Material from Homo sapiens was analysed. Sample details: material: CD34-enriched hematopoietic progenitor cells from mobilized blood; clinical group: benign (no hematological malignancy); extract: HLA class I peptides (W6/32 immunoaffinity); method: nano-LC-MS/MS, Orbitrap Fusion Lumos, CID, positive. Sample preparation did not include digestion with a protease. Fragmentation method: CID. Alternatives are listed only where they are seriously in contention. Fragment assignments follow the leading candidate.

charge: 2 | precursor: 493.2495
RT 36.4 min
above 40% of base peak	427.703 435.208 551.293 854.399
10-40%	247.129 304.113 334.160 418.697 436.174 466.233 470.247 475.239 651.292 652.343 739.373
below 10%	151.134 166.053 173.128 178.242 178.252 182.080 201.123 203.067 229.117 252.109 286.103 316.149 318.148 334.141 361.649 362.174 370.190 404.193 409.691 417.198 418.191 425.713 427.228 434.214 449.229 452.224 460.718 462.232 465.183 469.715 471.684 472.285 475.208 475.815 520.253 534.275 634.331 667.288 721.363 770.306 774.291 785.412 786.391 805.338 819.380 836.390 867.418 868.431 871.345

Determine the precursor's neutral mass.
The calculation (m/z − 1.00728) × 2 returns 984.484 Da.

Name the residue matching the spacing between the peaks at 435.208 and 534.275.
The difference is 99.067, which corresponds to valine (V), residue mass 99.068.

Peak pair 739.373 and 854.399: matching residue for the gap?
The observed gap, 115.026, agrees with the residue mass of aspartate (D), 115.027.

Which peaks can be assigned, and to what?
551.29	b5
435.21	y4
854.40	b8
427.70	b8^2
652.34	b6
739.37	b7
247.13	y2
334.16	y3
418.70	b8-H2O^2
304.11	int. TSD
417.20	y4-H2O
534.28	y5
452.22	b4
721.36	b7-H2O
634.33	b6-H2O
201.12	int. SL
434.21	b4-H2O
203.07	int. SD
286.10	int. TSD-H2O
316.15	y3-H2O
229.12	y2-H2O
427.23	y8-H2O^2
173.13	int. SL-CO
370.19	b7^2
252.11	b2
836.39	b8-H2O

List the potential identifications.
NHSLVTSDL
P(correct): 99%

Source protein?
E3 ubiquitin-protein ligase UBR4 (UBR4, Q5T4S7), residues 714 to 722.